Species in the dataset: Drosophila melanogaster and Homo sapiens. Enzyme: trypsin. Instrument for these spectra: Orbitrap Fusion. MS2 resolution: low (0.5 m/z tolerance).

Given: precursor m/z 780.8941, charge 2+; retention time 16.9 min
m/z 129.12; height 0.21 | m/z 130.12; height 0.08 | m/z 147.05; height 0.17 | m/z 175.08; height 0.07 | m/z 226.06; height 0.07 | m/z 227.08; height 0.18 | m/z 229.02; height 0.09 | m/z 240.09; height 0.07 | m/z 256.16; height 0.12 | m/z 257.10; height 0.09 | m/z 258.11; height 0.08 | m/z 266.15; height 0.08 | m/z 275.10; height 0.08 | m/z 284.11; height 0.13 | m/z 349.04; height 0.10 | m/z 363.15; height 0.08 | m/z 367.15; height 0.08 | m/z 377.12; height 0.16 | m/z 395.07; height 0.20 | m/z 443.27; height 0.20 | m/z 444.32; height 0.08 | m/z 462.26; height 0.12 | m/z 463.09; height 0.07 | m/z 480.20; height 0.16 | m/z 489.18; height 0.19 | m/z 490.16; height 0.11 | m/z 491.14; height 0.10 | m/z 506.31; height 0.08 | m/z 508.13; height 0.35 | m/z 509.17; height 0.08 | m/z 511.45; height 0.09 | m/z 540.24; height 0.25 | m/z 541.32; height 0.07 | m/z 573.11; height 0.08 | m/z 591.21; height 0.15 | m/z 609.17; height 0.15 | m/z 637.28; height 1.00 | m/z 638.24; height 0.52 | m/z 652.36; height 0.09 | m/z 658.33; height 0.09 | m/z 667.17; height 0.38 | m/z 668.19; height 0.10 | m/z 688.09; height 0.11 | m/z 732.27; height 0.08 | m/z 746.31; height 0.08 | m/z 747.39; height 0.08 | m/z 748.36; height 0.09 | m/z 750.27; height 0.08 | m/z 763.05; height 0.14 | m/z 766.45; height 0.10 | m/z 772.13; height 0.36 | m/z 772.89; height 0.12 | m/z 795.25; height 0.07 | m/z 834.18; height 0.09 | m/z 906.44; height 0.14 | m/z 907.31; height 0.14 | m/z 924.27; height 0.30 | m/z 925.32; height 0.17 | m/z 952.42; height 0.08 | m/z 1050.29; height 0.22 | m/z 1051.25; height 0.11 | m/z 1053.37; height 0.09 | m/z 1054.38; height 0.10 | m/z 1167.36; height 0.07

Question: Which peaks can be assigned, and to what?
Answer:
m/z 147.05: y1 +K
m/z 275.10: y2 +Q
m/z 443.27: y4 +PA
m/z 540.24: y5 +P
m/z 637.28: y6 +P
m/z 766.45: y7 +E
m/z 952.42: y8 +W
m/z 1053.37: y9 +T
m/z 652.36: y11++ +HL
m/z 395.07: b4
m/z 508.13: b5 +L
m/z 609.17: b6 +T
m/z 795.25: b7 +W
m/z 924.27: b8 +E
m/z 748.36: y7-H2O
m/z 240.09: b3-H2O
m/z 377.12: b4-H2O
m/z 591.21: b6-H2O
m/z 367.15: a4
m/z 480.20: a5
m/z 772.13: prec-H2O++
m/z 444.32: y4 isotope
m/z 509.17: b5 isotope
m/z 541.32: y5 isotope
m/z 638.24: y6 isotope
m/z 925.32: b8 isotope

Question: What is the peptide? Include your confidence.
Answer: EGAHLTWEPPPAQK (near certain, 99%)